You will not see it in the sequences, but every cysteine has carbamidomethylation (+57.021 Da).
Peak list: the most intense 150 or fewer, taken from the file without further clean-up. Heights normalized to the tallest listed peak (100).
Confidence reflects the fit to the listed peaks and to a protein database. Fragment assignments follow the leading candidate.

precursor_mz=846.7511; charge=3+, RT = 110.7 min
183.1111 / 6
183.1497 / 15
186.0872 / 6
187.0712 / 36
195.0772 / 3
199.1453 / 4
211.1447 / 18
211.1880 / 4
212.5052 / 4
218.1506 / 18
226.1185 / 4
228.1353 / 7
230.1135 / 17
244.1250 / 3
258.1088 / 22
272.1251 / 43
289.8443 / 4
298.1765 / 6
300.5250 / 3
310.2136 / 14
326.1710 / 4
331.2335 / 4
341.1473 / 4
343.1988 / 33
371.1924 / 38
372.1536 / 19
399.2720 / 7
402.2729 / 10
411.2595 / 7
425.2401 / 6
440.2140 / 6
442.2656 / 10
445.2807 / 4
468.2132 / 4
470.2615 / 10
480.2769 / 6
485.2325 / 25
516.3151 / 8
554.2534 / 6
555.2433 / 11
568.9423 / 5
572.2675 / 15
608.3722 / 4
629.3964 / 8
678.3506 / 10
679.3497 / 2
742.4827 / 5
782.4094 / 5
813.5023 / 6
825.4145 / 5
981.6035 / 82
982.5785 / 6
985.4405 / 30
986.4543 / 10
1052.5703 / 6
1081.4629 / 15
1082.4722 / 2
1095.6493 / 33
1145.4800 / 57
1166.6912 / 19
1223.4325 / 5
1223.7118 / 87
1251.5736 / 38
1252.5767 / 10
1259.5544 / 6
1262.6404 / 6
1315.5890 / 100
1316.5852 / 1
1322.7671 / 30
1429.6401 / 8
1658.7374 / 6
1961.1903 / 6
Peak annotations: b2 = 187.0712 | y2 = 218.1506 | a3 = 230.1135 | b3 = 258.1088 | int(LSP) = 298.1765 | int(PIV) = 310.2136 | y3 = 331.2335 | int(TQL) = 343.1988 | b4 = 372.1536 | y4 = 402.2729 | int(LSPI) = 411.2595 | int(IVTQ) = 442.2656 | b5-NH3 = 468.2132 | b5 = 485.2325 | b6-H2O = 554.2534 | b6-NH3 = 555.2433 | b6 = 572.2675 | y6 = 678.3506 | y6 iso1 = 679.3497 | b8 = 782.4094 | y7 = 825.4145 | y8 = 985.4405 | y9 = 1145.4800 | y11 = 1315.5890 | y11 iso1 = 1316.5852
Matches:
* DAANLSPIVTQLGLCCFEM[Oxidation]ALAK (confidence 99%)
Mods: oxidation on M19 | Formula: C109H180N28O35S3 | Mass error: -0.5 ppm | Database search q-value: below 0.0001 | Observed mass: 2537.231 Da | Residues the ladder does not order: D1-A2, P7-I8, V9-L12, G13-L14, E18-M19, A22-K23
Probable second peptide in the scan: VGDVVGANPAAILAALNK [z=2] - b3 = 272.1251 | b4 = 371.1924 | y4 = 445.2807 | b5 = 470.2615 | y5 = 516.3151 | y6 = 629.3964 | y7 = 742.4827 | y10 = 981.6035 | y11 = 1095.6493 | y12 = 1166.6912 | y13 = 1223.7118

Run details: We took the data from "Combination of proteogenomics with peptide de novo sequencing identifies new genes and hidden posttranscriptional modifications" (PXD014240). The specimen is from Sordaria macrospora. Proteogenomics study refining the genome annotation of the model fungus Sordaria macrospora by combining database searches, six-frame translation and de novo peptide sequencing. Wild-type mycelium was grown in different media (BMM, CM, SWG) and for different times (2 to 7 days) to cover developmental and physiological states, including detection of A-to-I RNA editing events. Sample details: strain: R19027 (wild type); genotype: wild type; genome: PRJNA391581; material: mycelium; time: 7 days; medium: BMM liquid medium; method: trypsin digestion, pH 8. Peptides were generated by digestion with trypsin.